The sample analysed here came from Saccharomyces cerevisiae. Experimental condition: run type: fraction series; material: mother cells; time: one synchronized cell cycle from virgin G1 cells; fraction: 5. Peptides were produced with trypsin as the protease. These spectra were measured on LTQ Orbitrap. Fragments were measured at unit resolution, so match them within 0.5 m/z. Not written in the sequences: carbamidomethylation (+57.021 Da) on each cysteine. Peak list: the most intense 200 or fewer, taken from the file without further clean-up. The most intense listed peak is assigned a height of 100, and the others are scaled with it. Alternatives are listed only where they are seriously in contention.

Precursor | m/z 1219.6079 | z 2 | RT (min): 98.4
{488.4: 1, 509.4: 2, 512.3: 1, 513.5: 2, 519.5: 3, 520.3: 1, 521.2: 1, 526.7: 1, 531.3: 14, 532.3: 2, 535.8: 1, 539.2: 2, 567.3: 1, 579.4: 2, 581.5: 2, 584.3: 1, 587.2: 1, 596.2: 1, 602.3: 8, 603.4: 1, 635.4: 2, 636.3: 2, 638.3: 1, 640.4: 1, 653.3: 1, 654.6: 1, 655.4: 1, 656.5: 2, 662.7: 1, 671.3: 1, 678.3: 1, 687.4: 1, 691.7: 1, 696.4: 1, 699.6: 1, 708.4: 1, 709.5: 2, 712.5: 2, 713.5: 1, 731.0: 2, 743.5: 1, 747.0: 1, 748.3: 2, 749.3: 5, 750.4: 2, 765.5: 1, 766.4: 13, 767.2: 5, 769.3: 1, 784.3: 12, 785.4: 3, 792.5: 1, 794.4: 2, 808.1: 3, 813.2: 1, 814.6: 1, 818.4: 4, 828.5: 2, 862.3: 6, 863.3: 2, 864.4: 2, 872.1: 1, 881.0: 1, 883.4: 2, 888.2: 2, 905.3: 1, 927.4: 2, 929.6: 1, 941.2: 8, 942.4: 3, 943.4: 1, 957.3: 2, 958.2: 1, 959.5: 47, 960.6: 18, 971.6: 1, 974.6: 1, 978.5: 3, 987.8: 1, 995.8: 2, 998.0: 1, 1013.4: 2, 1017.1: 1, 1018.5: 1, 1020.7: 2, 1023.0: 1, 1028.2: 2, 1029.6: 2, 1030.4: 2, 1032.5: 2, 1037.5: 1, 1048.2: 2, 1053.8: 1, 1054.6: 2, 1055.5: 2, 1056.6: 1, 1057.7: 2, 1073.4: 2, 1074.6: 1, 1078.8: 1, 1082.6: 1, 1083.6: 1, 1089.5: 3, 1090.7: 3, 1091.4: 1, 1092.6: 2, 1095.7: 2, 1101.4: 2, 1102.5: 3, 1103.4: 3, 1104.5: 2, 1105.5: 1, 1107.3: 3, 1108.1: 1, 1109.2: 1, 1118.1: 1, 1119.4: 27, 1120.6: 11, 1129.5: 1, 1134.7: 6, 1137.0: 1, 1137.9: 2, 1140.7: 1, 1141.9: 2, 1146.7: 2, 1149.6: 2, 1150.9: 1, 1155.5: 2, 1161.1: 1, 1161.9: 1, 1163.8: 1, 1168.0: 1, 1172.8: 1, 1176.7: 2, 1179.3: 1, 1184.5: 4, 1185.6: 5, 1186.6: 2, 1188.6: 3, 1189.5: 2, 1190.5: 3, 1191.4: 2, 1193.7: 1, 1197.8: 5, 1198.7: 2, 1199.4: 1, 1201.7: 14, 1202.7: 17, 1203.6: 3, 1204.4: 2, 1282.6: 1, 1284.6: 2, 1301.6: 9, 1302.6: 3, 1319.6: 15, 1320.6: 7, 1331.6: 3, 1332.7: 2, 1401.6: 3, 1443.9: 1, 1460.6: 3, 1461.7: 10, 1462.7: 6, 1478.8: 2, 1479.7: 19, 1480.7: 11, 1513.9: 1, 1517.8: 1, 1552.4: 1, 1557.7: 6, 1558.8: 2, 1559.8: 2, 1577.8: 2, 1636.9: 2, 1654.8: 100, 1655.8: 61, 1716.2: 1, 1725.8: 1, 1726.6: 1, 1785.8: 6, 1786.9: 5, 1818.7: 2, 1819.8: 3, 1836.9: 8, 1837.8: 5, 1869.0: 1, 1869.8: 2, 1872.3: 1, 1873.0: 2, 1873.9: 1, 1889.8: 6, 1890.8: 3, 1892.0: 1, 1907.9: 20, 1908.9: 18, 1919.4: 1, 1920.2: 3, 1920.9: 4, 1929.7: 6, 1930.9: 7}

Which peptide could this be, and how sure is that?
LGPLQGSMPPELVCPPYAPGETK
Reliability: very strong, 99%
Alternatives: none in contention

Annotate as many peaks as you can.
531.3 → y5
532.3 → y5 isotope
602.3 → y6
603.4 → y6 isotope
766.4 → b8-H2O
784.3 → b8
785.4 → b8 isotope
862.3 → y8
863.3 → y8 isotope
959.5 → y9
960.6 → y9 isotope
978.5 → b10
1029.6 → y19++
1089.5 → b11-H2O
1119.4 → y10
1120.6 → y10 isotope
1202.7 → b12-H2O
1301.6 → b13-H2O
1319.6 → b13
1320.6 → b13 isotope
1331.6 → y12
1332.7 → y12 isotope
1460.6 → y13
1461.7 → b14-H2O
1479.7 → b14
1480.7 → b14 isotope
1557.7 → y14
1654.8 → y15
1655.8 → y15 isotope
1785.8 → y16
1786.9 → y16 isotope
1819.8 → b17-NH3
1836.9 → b17
1837.8 → b17 isotope
1889.8 → b18-H2O
1907.9 → b18
1908.9 → b18 isotope

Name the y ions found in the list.
y5, y6, y8, y9, y10, y12, y13, y14, y15, y16 and y19.